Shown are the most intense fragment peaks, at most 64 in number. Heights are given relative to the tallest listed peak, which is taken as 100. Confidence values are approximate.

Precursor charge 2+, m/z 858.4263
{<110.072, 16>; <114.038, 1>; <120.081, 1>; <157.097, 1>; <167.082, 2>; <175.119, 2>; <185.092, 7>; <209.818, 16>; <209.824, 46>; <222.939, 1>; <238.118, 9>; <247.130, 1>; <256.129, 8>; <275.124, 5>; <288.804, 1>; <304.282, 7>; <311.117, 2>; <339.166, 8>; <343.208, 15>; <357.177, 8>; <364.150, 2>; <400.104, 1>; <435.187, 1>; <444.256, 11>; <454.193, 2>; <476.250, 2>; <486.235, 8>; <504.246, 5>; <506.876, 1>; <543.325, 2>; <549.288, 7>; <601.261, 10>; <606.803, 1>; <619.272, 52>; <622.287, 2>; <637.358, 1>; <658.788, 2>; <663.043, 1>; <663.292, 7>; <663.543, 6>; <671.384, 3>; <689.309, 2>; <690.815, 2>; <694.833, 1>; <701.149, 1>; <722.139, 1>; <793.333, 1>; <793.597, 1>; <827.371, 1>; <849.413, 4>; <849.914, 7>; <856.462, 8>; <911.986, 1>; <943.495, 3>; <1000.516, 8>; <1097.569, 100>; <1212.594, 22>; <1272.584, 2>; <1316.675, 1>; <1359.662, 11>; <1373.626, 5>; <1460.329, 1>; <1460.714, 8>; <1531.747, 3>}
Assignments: 120.08 (imm F); 157.10 (a2); 167.08 (b2-H2O); 175.12 (y1); 185.09 (b2); 238.12 (b3-H2O); 256.13 (b3); 339.17 (b4-H2O); 343.21 (y3); 357.18 (b4); 364.15 (internal TFD); 435.19 (internal ATFD); 444.26 (y4); 476.25 (a5); 486.24 (b5-H2O); 504.25 (b5); 543.33 (y5); 549.29 (y11^2); 601.26 (b6-H2O); 606.80 (y12^2); 619.27 (b6); 671.38 (y6); 849.41 (p-H2O^2); 849.91 (p-NH3^2); 856.46 (y8); 943.50 (y9); 1000.52 (y10); 1097.57 (y11); 1212.59 (y12); 1272.58 (b13); 1359.66 (y13); 1373.63 (b14); 1460.71 (y14); 1531.75 (y15)
Proposed peptide: PSATFDPGSGQQVTPAR
Match probability: 0.99
Other contenders: none close
Chemical formula: C73H114N22O26
Monoisotopic mass: 1714.8275 Da
Precursor mass error: +6.2 ppm
Share of listed intensity explained: 72%
Backbone bonds with an ion: 13 of 16
Source protein: Zinc finger protein castor homolog 1 (CASZ1, Q86V15)
Protein's organism: Homo sapiens
Neutral mass: 1714.838 Da

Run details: organism=Homo sapiens. Experimental condition: strain: U2OS; material: cells; extract: SUMO-modified peptides enriched; method: Q Exactive HF, fractionated; fraction: fraction 4. Digestion: trypsin. MS2 fragmentation method: HCD.